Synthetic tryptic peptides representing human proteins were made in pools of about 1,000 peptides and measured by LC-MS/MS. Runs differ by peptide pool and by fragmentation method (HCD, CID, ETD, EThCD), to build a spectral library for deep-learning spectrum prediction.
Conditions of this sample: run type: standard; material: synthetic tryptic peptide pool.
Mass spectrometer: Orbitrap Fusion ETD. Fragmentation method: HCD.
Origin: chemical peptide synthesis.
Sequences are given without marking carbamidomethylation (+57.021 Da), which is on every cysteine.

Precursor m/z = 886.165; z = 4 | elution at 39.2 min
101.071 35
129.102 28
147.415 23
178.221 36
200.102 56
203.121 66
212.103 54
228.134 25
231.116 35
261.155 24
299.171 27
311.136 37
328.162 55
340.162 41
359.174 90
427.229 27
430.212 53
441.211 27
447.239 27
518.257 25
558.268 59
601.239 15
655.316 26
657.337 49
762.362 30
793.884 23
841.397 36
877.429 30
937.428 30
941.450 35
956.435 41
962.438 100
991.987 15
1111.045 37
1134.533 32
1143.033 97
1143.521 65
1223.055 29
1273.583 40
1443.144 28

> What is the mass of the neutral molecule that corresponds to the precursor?
3540.631 Da, which is the difference m/z − 1.00728 multiplied by 4.

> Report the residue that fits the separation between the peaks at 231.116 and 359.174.
The two peaks differ by 128.058; this matches glutamine (Q), residue mass 128.059.

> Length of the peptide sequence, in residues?
The peptide is 29 residues long.

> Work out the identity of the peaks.
261.155 [y2 +NK], 518.257 [y4 +QE], 655.316 [y5 +H], 328.162 [y5²⁺], 841.397 [y6 +W], 956.435 [y7 +D], 937.428 [y14²⁺], 1143.033 [y18²⁺], 762.362 [y18³⁺], 1223.055 [y19²⁺ +C], 1273.583 [y20²⁺ +T], 1443.144 [y23²⁺ +PNQ], 962.438 [y23³⁺], 231.116 [b2 +MV], 359.174 [b3 +Q], 430.212 [b4 +A], 558.268 [b5 +Q], 657.337 [b6 +V], 991.987 [b17²⁺], 129.102 [y1-H2O], 1111.045 [y18-CH4SO²⁺], 1134.533 [y18-NH3²⁺], 203.121 [a2], 200.102 [int(QA)], 212.103 [int(PN)], 228.134 [int(VQ)], 299.171 [int(VQA)], 340.162 [int(PNQ)], 427.229 [int(VQAQ)], 441.211 [int(PNQT)], 601.239 [int(PNQTC)], 101.071 [Q immonium], 1143.521 [y18²⁺ M+1]

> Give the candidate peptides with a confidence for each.
MVQAQVPNQTCPNTVWKIDDLM(+15.99)DWHQENK, confident, 98%

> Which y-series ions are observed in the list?
y2, y4, y5, y6, y7, y14, y18, y19, y20 and y23.

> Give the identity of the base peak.
At m/z 962.438: y23³⁺, corresponding to the last 23 residues (PNQTCPNTVWKIDDLMDWHQENK), charge 3+.

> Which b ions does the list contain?
b2, b3, b4, b5, b6 and b17.